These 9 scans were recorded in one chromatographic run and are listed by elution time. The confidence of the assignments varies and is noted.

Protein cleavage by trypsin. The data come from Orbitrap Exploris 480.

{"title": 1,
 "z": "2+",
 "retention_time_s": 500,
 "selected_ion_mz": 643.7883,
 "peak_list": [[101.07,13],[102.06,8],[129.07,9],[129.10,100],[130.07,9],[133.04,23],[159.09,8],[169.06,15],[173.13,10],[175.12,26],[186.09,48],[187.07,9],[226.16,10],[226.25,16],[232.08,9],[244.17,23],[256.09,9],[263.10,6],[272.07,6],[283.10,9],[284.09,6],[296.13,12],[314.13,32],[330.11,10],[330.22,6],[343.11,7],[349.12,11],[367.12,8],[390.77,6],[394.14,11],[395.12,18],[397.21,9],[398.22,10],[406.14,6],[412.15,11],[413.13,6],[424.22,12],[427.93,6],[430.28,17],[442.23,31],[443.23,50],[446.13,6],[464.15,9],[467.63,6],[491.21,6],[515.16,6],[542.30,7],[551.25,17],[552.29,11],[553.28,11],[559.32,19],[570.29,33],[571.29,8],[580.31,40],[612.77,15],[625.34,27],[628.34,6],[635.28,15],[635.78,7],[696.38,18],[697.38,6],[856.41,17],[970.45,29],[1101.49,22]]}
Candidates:
#1 GQMNC(cam)HEGVVR (confidence 0.99)
Elemental formula: C50H83N19O17S2
Theoretical neutral mass: 1285.5656 Da
Share of listed intensity explained: 29%
Peptide ends: one end was not made by the enzyme
Explained peaks: {"175.12": "y1", "430.28": "y4", "559.32": "y5", "696.38": "y6", "856.41": "y7", "970.45": "y8", "1101.49": "y9", "551.25": "y9^2+", "186.09": "b2", "169.06": "b2-17", "635.28": "prec-17^2+", "101.07": "immonium Q", "102.06": "immonium E", "133.04": "immonium C(cam)"}

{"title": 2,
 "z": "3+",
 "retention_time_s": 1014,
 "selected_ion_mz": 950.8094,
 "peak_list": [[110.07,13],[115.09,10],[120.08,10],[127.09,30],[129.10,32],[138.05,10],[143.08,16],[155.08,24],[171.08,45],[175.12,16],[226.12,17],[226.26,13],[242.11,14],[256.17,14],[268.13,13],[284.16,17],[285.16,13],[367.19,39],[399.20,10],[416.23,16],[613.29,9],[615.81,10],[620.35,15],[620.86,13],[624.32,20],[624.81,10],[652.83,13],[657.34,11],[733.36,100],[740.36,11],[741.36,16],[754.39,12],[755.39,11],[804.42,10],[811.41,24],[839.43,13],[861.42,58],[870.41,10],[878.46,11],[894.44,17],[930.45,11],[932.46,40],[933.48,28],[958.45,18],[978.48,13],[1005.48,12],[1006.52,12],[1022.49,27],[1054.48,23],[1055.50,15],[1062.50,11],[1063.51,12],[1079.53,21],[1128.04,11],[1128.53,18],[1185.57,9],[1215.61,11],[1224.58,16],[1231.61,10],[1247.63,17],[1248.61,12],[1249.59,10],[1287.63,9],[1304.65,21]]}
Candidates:
#1 GPKGEN(deam)GPVGPTGPVGAAGPSGPNGPPGPAGSR isolated at M+2 (confidence 0.60)
#2 something unlisted (confidence 0.40)
Explained peaks: {"175.12": "y1", "1006.52": "y11", "1247.63": "y14", "624.32": "y14^2+", "1304.65": "y15", "652.83": "y15^2+", "155.08": "b2", "894.44": "b10", "615.81": "y14-17^2+", "1287.63": "y15-17", "870.41": "y21-17^2+", "226.12": "b5-18^2+", "127.09": "a2"}

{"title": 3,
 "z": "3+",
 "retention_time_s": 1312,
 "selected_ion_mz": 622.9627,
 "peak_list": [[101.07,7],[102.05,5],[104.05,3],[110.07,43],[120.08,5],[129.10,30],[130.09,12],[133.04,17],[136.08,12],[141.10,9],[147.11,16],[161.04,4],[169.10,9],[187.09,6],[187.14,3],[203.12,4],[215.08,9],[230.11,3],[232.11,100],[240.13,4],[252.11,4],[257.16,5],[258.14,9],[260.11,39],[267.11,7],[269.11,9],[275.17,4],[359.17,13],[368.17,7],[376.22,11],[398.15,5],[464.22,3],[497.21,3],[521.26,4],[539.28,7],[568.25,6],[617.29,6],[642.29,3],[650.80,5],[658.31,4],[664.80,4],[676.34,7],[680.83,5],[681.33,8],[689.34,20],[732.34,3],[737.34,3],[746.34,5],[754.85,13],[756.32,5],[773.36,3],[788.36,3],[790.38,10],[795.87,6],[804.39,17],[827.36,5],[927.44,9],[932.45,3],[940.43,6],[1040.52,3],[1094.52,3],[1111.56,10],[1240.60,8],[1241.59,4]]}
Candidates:
#1 C(cam)VVMHEALHNHYTQK (confidence 0.99)
Elemental formula: C80H123N25O23S2
Theoretical neutral mass: 1865.8665 Da
Share of listed intensity explained: 83%
Peptide ends: one end was not made by the enzyme
Explained peaks: {"147.11": "y1", "275.17": "y2", "376.22": "y3", "539.28": "y4", "676.34": "y5", "790.38": "y6", "927.44": "y7", "464.22": "y7^2+", "1040.52": "y8", "1111.56": "y9", "1240.60": "y10", "689.34": "y11^2+", "754.85": "y12^2+", "804.39": "y13^2+", "260.11": "b2", "359.17": "b3", "756.32": "b6", "827.36": "b7", "940.43": "b8", "664.80": "b11^2+", "129.10": "y1-18", "130.09": "y1-17", "257.16": "y2-18", "258.14": "y2-17", "773.36": "y6-17", "680.83": "y11-17^2+", "795.87": "y13-17^2+", "133.04": "a1", "232.11": "a2", "617.29": "prec-17^3+", "230.11": "int TQ", "252.11": "int HN", "267.11": "int HE", "269.11": "int MH", "368.17": "int VMH", "398.15": "int MHE", "497.21": "int VMHE", "101.07": "immonium Q", "102.05": "immonium E", "104.05": "immonium M", "110.07": "immonium H", "136.08": "immonium Y"}

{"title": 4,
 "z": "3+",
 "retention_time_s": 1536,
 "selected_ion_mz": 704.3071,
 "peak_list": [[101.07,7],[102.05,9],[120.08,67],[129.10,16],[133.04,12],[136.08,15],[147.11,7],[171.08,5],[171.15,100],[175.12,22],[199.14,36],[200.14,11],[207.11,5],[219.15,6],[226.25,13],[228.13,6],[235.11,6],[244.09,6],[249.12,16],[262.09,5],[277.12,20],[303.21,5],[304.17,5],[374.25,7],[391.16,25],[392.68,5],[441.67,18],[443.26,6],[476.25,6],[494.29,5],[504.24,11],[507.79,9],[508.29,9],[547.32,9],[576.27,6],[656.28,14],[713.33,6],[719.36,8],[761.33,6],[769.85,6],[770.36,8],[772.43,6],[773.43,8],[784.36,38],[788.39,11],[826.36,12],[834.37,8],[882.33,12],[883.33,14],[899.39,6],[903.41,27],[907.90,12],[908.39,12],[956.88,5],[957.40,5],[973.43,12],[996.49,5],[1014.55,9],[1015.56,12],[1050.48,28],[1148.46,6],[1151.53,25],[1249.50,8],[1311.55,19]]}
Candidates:
#1 VVFENLC(cam)TFDS(ph)SEEAKR (confidence 0.95)
Elemental formula: C87H136N23O34PS
Theoretical neutral mass: 2109.9078 Da
Share of listed intensity explained: 61%
Explained peaks: {"175.12": "y1", "303.21": "y2", "374.25": "y3", "719.36": "y6", "1148.46": "y9", "1249.50": "y10", "956.88": "y15^2+", "199.14": "b2", "903.41": "y8-98", "1050.48": "y9-98", "1151.53": "y10-98", "576.27": "y10-98^2+", "1311.55": "y11-98", "656.28": "y11-98^2+", "769.85": "y13-98^2+", "834.37": "y14-98^2+", "907.90": "y15-98^2+", "171.15": "a2", "200.14": "int AK", "228.13": "int NL", "244.09": "int EN", "249.12": "int TF", "262.09": "int C(cam)T", "277.12": "int FE", "391.16": "int FEN", "102.05": "immonium E", "120.08": "immonium F", "133.04": "immonium C(cam)", "770.36": "y13-98^2+ isotope"}

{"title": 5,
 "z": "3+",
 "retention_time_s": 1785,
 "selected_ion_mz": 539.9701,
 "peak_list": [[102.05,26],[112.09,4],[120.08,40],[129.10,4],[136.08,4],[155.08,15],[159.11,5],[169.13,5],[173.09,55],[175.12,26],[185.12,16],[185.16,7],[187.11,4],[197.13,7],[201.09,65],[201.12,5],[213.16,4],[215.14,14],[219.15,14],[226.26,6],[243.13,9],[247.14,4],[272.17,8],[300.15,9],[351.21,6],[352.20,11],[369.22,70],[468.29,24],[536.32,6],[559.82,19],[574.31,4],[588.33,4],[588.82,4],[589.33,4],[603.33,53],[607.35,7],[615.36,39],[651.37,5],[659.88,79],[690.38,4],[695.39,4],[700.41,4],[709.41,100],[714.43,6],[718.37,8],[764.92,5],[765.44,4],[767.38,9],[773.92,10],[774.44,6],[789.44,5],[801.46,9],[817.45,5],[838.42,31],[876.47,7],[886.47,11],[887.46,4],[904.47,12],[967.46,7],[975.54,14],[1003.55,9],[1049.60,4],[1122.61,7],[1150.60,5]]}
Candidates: unidentified

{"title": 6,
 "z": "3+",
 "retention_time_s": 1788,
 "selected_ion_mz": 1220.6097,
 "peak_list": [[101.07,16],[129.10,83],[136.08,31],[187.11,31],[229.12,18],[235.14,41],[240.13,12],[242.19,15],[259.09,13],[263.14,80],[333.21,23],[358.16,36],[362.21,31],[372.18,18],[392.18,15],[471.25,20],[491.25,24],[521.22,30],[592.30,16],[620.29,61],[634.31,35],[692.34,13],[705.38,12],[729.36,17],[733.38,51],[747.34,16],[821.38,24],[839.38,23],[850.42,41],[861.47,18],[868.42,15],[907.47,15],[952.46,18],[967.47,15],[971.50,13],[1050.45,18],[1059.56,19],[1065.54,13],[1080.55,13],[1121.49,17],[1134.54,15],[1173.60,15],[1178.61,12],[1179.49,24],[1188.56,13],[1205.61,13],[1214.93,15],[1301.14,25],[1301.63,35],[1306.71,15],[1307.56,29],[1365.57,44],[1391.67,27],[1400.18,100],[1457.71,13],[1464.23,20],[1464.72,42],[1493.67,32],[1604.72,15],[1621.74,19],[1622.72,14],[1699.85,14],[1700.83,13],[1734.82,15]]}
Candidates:
#1 VYVEELKPTPEGDLEILLQKWENDEC(cam)AQK(cm)K (confidence 0.75)
#2 something unlisted (confidence 0.25)
Explained peaks: {"333.21": "y2", "692.34": "y5", "821.38": "y6", "1050.45": "y8", "1179.49": "y9", "1365.57": "y10", "1493.67": "y11", "747.34": "y11^2+", "1621.74": "y12", "1734.82": "y13", "1301.14": "y21^2+", "1400.18": "y23^2+", "1464.23": "y24^2+", "263.14": "b2", "362.21": "b3", "491.25": "b4", "620.29": "b5", "733.38": "b6", "861.47": "b7", "1059.56": "b9", "1457.71": "b13", "729.36": "b13^2+", "1699.85": "b15", "850.42": "b15^2+", "129.10": "y1-18", "1604.72": "y12-17", "1391.67": "y23-17^2+", "471.25": "b8-17^2+", "235.14": "a2", "592.30": "a5", "705.38": "a6", "1214.93": "prec-17^3+", "229.12": "int VE", "242.19": "int LK", "259.09": "int EE", "358.16": "int VEE", "372.18": "int EEL", "392.18": "int YVE", "521.22": "int YVEE", "101.07": "immonium Q", "136.08": "immonium Y", "1464.72": "y24^2+ isotope"}

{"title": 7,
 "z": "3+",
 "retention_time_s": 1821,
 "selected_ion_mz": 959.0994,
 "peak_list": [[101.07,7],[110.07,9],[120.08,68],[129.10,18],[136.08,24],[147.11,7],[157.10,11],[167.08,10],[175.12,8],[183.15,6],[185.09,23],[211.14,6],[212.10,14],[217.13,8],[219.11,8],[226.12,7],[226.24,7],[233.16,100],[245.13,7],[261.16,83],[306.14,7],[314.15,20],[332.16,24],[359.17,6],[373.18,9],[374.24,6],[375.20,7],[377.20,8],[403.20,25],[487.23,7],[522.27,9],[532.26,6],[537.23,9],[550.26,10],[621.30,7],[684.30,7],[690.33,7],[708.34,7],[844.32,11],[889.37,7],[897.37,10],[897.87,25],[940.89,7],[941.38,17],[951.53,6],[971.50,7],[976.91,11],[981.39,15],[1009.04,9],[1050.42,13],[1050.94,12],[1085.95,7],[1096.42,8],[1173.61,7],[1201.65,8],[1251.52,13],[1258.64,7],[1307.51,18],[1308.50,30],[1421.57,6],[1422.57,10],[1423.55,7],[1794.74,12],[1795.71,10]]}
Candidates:
#1 FILPSFAFASPFQNPDN(deam)HC(cam)FC(cam)TEK (confidence 0.75)
#2 FILPSFAFASPFQ(deam)NPDNHC(cam)FC(cam)TEK (confidence 0.20)
Positional isomers that this scan does not fully resolve.
Explained peaks for the leading candidate: {"147.11": "y1", "377.20": "y3", "537.23": "y4", "684.30": "y5", "844.32": "y6", "981.39": "y7", "1096.42": "y8", "1308.50": "y10", "1794.74": "y14", "897.87": "y14^2+", "941.38": "y15^2+", "976.91": "y16^2+", "1050.42": "y17^2+", "1085.95": "y18^2+", "1251.52": "y21^2+", "261.16": "b2", "374.24": "b3", "129.10": "y1-18", "889.37": "y14-17^2+", "233.16": "a2", "157.10": "int PS-28", "167.08": "int PS-18", "183.15": "int LP-28", "185.09": "int PS", "211.14": "int LP", "212.10": "int NP", "217.13": "int PF-28", "219.11": "int FA", "245.13": "int PF", "306.14": "int SFA", "314.15": "int PSF-18", "332.16": "int PSF", "373.18": "int PFQ", "403.20": "int PSFA", "487.23": "int PFQN", "550.26": "int PSFAF", "621.30": "int PSFAFA", "101.07": "immonium Q", "110.07": "immonium H", "120.08": "immonium F"}

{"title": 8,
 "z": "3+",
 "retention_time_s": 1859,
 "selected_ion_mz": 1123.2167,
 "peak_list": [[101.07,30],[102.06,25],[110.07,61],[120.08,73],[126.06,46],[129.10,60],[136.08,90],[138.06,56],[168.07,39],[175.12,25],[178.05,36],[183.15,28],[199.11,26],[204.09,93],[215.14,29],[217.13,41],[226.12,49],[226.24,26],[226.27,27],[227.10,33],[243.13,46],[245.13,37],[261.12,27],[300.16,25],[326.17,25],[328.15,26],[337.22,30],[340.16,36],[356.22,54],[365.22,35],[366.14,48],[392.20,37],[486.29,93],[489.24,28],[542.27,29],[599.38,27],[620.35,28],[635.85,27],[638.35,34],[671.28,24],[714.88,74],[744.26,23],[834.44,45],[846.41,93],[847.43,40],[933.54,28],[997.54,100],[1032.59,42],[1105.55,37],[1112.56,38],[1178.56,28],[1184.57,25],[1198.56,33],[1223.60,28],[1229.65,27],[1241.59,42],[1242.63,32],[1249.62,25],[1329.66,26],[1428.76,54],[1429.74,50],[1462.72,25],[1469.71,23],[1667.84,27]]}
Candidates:
#1 IELVPS(ph)HSTATLIEEPTEVEDPWDLPELK (confidence 0.45)
#2 IELVPSHS(ph)TATLIEEPTEVEDPWDLPELK (confidence 0.30)
#3 IELVPSHST(ph)ATLIEEPTEVEDPWDLPELK (confidence 0.15)
Positional isomers that this scan does not fully resolve.
Explained peaks for the leading candidate: {"486.29": "y4", "599.38": "y5", "997.54": "y8", "1112.56": "y9", "1241.59": "y10", "1469.71": "y12", "1667.84": "y14", "243.13": "b2", "356.22": "b3", "1329.66": "b12", "129.10": "y1-18", "1223.60": "y10-18", "1198.56": "b11-18", "215.14": "a2", "326.17": "int DLP", "102.06": "immonium E", "110.07": "immonium H"}

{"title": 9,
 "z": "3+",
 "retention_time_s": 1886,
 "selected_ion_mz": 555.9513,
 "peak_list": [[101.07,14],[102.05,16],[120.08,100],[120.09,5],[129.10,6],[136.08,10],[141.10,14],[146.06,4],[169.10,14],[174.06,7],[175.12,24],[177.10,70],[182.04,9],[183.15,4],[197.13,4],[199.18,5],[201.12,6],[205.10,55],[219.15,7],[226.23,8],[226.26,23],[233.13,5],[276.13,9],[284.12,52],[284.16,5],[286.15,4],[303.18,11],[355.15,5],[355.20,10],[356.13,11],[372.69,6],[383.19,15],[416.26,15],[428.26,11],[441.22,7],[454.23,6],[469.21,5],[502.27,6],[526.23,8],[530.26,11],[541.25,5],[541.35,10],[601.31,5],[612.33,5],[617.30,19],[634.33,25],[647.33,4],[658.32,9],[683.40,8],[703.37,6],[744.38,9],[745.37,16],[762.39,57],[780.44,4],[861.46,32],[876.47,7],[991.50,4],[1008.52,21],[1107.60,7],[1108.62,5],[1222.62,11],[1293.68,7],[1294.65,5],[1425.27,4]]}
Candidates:
#1 GFAPADVFVQW(diox)LQR (confidence 0.90)
Elemental formula: C78H112N20O21
Theoretical neutral mass: 1664.8311 Da
Share of listed intensity explained: 69%
Explained peaks: {"175.12": "y1", "303.18": "y2", "416.26": "y3", "634.33": "y4", "762.39": "y5", "861.46": "y6", "1008.52": "y7", "1107.60": "y8", "1222.62": "y9", "647.33": "y10^2+", "205.10": "b2", "276.13": "b3", "658.32": "b7", "286.15": "y2-17", "617.30": "y4-17", "745.37": "y5-17", "991.50": "y7-17", "177.10": "a2", "141.10": "int AP-28", "169.10": "int AP", "284.12": "int PAD", "383.19": "int PADV", "530.26": "int PADVF", "101.07": "immonium Q", "120.08": "immonium F"}